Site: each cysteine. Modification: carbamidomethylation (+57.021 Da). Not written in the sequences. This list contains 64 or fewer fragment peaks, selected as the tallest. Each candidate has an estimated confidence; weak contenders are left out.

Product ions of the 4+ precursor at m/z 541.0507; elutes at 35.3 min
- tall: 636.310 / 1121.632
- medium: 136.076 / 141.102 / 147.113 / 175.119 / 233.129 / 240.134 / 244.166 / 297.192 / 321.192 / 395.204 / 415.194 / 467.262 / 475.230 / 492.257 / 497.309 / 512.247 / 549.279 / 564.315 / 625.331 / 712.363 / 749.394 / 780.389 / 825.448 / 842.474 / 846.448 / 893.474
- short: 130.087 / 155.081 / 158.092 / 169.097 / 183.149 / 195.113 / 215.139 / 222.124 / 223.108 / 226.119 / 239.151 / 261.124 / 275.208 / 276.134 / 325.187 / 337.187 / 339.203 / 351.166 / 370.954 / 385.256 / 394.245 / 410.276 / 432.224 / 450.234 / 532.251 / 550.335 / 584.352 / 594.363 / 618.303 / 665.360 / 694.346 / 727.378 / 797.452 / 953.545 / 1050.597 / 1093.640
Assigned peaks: 175.119: y1 +R, 395.204: y3 +GY, 492.257: y4 +P, 549.279: y5 +G, 636.310: y6 +S, 749.394: y7 +I, 846.448: y8 +P, 415.194: b3 +REE, 512.247: b4 +P, 625.331: b5 +L, 712.363: b6 +S, 825.448: b7 +L, 953.545: b8 +K, 1050.597: b9 +P, 1121.632: b10 +A, 158.092: y1-NH3, 475.230: y4-NH3, 532.251: y5-NH3, 618.303: y6-H2O, 694.346: b6-H2O, 797.452: a7, 1093.640: a10, 141.102: PA-CO internal, 155.081: GP internal, 169.097: PA internal, 195.113: PP internal, 297.192: KPA internal, 394.245: KPAP internal, 410.276: LKPA internal, 136.076: Imm-Y
Match: REEPLSLKPAPPPISGPGYR, 99%
Mods: none; Theoretical neutral mass: 2160.1691 Da; Precursor mass error: +2.1 ppm; Species: Equus caballus; Precursor neutral mass: 2160.174 Da

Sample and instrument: The sample was prepared from Equus caballus. Recorded for this sample: material: synovial fluid; health: osteochondrosis; extract: ProteoMiner low-abundance protein enrichment, on-bead tryptic digest. The protease here was trypsin. Spectrometer: Q Exactive.